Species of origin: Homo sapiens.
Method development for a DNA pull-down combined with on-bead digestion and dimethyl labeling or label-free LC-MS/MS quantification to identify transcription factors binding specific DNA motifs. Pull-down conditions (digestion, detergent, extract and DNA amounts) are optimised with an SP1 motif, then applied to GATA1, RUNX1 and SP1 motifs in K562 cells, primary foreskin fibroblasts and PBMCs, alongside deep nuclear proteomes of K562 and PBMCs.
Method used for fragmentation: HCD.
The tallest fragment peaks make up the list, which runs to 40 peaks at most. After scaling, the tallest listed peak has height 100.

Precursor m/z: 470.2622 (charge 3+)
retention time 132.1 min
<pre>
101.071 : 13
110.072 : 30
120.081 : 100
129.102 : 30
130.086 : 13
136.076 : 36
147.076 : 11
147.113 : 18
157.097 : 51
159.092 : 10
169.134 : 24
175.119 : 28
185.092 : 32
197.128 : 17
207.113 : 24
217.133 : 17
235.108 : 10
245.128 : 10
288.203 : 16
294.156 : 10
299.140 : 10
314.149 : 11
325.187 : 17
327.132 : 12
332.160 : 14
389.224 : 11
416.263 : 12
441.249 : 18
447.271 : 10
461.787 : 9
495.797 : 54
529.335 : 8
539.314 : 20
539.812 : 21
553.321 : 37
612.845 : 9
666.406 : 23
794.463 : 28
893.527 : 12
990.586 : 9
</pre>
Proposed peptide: SPFSPVQLHQLR, 0.99
Modifications: none; Calculated monoisotopic mass: 1407.7623 Da; Explained intensity: 80%; Bonds covered: 11 of 11; Taxon: Homo sapiens; Precursor neutral mass: 1407.765 Da
Marked peaks: 175.12: y1, 288.20: y2, 416.26: y3, 553.32: y4, 666.41: y5, 794.46: y6, 893.53: y7, 447.27: y7^2, 990.59: y8, 495.80: y8^2, 539.31: y9^2, 612.85: y10^2, 441.25: y11^3, 185.09: b2, 332.16: b3, 389.22: y6-17^2, 314.15: b3-18, 157.10: a2, 169.13: internal-PV-28, 197.13: internal-PV, 207.11: internal-FS-28, 217.13: internal-PF-28, 235.11: internal-FS, 245.13: internal-PF, 325.19: internal-PVQ, 101.07: Imm-Q, 110.07: Imm-H, 120.08: Imm-F, 539.81: y9^2 13C